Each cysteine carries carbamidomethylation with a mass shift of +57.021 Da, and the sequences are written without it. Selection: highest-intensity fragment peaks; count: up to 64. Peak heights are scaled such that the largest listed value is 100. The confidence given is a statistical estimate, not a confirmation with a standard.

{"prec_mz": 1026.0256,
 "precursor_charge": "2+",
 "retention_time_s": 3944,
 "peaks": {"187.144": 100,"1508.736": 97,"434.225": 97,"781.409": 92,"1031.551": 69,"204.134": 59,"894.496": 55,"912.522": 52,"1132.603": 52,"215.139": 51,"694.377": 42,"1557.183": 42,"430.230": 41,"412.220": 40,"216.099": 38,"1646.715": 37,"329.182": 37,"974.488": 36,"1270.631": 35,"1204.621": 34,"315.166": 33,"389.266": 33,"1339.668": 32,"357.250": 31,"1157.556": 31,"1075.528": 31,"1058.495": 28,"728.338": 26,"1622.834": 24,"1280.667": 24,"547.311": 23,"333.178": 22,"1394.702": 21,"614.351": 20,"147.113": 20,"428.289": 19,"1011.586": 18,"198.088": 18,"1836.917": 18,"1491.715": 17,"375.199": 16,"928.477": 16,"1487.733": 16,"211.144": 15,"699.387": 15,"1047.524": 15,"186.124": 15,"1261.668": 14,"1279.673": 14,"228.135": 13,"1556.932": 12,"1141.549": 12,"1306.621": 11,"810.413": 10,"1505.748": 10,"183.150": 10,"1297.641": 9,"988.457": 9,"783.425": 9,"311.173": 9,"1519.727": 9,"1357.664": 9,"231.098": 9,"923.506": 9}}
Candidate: TLNTLNDFTHLSFITEGK
Conf.: 0.99
Modifications: none | Elemental formula: C92H143N23O30 | Mass error: -0.2 ppm | Bond coverage: 16 of 17 | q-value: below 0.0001 | Precursor neutral mass: 2050.037 Da | Stretches of unproven order: T1-L2
Ions assigned: 147.11 (y1) | 204.13 (y2) | 333.18 (y3) | 434.23 (y4) | 547.31 (y5) | 694.38 (y6) | 781.41 (y7) | 894.50 (y8) | 1031.55 (y9) | 1132.60 (y10) | 1279.67 (y11) | 1394.70 (y12) | 1508.74 (y13) | 1836.92 (y16) | 215.14 (b2) | 329.18 (b3) | 430.23 (b4) | 1157.56 (b10) | 1270.63 (b11) | 1357.66 (b12) | 186.12 (y2-H2O) | 315.17 (y3-H2O) | 1261.67 (y11-H2O) | 1491.72 (y13-NH3) | 311.17 (b3-H2O) | 412.22 (b4-H2O) | 1339.67 (b12-H2O) | 1487.73 (b13-NH3) | 187.14 (a2) | 198.09 (int(NT-H2O)) | 216.10 (int(NT)) | 228.14 (int(LN)) | 231.10 (int(TE))

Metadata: Sample conditions: organism: Treponema phagedenis; material: cell pellet. Peptides were produced with trypsin as the protease. Instrument for these spectra: Q Exactive.